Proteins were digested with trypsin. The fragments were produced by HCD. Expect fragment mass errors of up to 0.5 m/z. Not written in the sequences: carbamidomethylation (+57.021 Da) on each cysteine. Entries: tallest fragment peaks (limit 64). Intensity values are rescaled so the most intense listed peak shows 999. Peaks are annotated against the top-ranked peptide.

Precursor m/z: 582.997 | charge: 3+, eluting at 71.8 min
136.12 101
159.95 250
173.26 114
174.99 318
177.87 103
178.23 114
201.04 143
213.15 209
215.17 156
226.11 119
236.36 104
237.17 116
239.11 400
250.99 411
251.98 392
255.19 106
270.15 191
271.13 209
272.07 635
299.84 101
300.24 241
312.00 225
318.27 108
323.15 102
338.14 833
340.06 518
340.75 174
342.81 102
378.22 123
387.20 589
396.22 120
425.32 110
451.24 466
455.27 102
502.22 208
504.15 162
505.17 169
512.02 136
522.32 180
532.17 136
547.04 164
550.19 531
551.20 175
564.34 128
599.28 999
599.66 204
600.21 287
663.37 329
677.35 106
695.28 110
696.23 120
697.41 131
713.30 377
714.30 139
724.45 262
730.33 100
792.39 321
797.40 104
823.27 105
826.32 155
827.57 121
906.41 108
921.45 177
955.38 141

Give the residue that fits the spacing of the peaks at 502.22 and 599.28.
Between the peaks lies a gap of 97.06, matching proline (P), for which the residue mass is 97.05.

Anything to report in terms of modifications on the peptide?
No, none.

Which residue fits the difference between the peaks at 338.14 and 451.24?
For a gap of 113.10, the match is leucine or isoleucine (L/I), with residue mass 113.08.

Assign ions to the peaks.
174.99 → y1
387.20 → y3
502.22 → y4
599.28 → y5
300.24 → y5++
713.30 → y6
826.32 → y7
955.38 → y8
239.11 → b2
338.14 → b3
451.24 → b4
226.11 → b4++
550.19 → b5
663.37 → b6
792.39 → b7
921.45 → b8
730.33 → b13++
270.15 → y2-H2O
271.13 → y2-NH3
695.28 → y6-H2O
522.32 → a5
551.20 → b5 isotope
714.30 → y6 isotope

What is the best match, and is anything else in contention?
{"THVLVLEELNPDVLR": "near certain"}

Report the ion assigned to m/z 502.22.
The peak at m/z 502.22 is the ion y4, which here means the last 4 residues (DVLR), charge 1+.

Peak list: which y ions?
y1, y3, y4, y5, y6, y7 and y8.

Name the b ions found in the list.
b2, b3, b4, b5, b6, b7, b8 and b13.